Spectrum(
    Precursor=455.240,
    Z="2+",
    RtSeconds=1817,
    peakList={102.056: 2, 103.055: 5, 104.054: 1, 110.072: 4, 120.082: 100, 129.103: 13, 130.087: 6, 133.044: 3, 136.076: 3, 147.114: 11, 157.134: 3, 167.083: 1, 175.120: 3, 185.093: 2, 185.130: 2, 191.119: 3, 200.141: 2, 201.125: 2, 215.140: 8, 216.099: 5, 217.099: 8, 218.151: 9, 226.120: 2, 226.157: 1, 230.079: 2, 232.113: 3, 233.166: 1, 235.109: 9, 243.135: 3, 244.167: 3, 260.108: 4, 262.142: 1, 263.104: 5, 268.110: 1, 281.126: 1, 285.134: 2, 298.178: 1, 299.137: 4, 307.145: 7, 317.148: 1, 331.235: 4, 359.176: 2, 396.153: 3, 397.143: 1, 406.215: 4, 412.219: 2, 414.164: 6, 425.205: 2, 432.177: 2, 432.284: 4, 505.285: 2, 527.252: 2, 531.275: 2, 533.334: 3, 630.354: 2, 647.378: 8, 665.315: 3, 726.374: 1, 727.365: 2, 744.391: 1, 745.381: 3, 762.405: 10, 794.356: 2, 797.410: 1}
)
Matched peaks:
120.082	imm F
129.103	y(1)-H2O
130.087	y(1)-NH3
147.114	y(1)
157.134	int. IA-CO
185.130	int. IA
200.141	y(2)-H2O
201.125	y(2)-NH3
215.140	int. TI
216.099	int. NT
218.151	y(2)
230.079	int. DN
235.109	a(2)
263.104	b(2)
299.137	int. NTT-H2O
317.148	int. NTT
331.235	y(3)
432.177	int. DNTT
432.284	y(4)
533.334	y(5)
630.354	y(6)-NH3
647.378	y(6)
744.391	y(7)-H2O
745.381	y(7)-NH3
762.405	y(7)
Assignment: FDNTTIAK [high, 99%]
Formula: C40H64N10O14
Calculated monoisotopic mass: 908.4603 Da
Matched intensity: 68%
From protein: Mitochondrial 37S ribosomal protein MRP4 (CAALFM_C603730CA, A0A1D8PQ89)
Residues: 233-240
Stretches of unproven order: none
Likely interfering peptide: LEC(cam)VVC(cam)K, 2+, precursor 454.23. Ions: b(2) 243.135, y(2) 307.145, y(3) 406.215, y(4) 505.285, y(5) 665.315, y(6) 794.356

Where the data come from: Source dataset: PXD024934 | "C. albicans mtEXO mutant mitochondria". Derived from Candida albicans. Experimental condition: material: isolated mitochondria; extract: FASP trypsin digest. Digestion of the proteins employed trypsin. How were the spectra acquired? On LTQ Orbitrap Elite, using HCD.